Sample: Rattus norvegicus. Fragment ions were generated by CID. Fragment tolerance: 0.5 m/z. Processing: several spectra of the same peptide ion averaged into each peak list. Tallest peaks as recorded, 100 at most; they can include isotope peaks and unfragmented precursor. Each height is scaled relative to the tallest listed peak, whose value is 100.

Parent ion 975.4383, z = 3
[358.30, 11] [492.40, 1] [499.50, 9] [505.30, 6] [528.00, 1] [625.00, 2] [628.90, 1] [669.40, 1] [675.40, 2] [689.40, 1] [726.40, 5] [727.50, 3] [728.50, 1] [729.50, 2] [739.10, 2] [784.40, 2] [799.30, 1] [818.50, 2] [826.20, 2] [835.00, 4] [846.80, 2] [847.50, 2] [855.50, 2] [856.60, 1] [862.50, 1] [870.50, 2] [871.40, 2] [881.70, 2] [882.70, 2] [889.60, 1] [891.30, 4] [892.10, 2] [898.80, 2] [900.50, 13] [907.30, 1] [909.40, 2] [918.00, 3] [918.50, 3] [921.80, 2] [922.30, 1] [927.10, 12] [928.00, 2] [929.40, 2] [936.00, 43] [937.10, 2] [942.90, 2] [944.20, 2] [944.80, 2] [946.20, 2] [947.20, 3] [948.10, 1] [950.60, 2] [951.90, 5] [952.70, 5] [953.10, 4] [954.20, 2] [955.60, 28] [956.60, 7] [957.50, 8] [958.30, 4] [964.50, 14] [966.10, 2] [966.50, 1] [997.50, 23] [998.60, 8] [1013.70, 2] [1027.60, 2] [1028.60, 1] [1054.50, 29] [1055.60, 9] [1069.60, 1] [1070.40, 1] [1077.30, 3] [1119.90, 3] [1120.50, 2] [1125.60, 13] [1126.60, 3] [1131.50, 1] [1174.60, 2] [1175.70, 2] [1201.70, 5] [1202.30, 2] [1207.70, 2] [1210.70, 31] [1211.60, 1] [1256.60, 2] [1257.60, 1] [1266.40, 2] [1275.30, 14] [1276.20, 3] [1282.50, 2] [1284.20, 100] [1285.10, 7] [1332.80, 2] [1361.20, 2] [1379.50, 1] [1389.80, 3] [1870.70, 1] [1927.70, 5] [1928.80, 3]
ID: GELEHSQQEEDGEEAMAGPPQGLFPGGK (0.99)
PTMs: none; Elemental formula: C123H186N34O47S; Calculated mass: 2923.2930 Da; Protein match: Chromogranin-A (Chga, P10354); Position in protein: 307-334; Species: Rattus norvegicus; Order taken from the database: G1-E9, E10-A15, P20-Q21, G22-L23, P25-G27
What each peak is: 358.30 [y4], 505.30 [y5], 675.40 [y7], 900.50 [y9], 997.50 [y10], 499.50 [y10^2], 1054.50 [y11], 1125.60 [y12], 1256.60 [y13], 944.20 [y19^2], 835.00 [b15^2], 1870.70 [b17], 936.00 [b17^2], 1927.70 [b18], 964.50 [b18^2], 1210.70 [b23^2], 1284.20 [b24^2], 1389.80 [b27^2], 927.10 [b17-H2O^2], 955.60 [b18-H2O^2], 1201.70 [b23-H2O^2], 1275.30 [b24-H2O^2], 998.60 [y10 isotope], 1055.60 [y11 isotope], 1126.60 [y12 isotope], 1257.60 [y13 isotope], 1928.80 [b18 isotope]